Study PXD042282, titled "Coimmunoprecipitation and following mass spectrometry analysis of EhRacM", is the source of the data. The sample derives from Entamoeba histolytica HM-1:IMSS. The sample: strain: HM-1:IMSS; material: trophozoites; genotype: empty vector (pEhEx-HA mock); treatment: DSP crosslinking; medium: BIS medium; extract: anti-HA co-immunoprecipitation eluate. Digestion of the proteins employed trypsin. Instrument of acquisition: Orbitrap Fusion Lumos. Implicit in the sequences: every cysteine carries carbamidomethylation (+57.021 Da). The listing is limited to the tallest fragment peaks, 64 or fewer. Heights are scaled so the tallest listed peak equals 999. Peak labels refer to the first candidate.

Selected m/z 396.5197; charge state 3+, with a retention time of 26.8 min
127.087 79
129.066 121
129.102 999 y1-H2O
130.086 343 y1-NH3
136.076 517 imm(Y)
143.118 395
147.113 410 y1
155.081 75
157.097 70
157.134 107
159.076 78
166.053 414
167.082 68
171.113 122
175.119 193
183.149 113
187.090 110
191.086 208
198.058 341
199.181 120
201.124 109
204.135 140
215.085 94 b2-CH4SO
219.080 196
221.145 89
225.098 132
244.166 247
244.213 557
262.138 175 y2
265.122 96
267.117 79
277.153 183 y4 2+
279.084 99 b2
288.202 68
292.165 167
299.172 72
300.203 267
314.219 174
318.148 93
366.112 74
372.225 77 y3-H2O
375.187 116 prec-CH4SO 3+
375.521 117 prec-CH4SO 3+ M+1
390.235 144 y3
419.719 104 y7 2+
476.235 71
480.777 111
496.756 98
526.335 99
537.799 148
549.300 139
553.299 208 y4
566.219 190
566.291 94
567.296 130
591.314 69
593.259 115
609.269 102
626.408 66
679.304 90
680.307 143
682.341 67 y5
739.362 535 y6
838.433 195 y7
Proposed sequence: M[+15.9949]MAVGEYKDK
P(correct): 70%
Next best: MM[+15.9949]AVGEYKDK (confidence 30%)
Protein match: Adenylyl cyclase-associated protein (EHI_136150, C4M295); Position in protein: 122-131; Taxon: Entamoeba histolytica; Precursor neutral mass: 1186.537 Da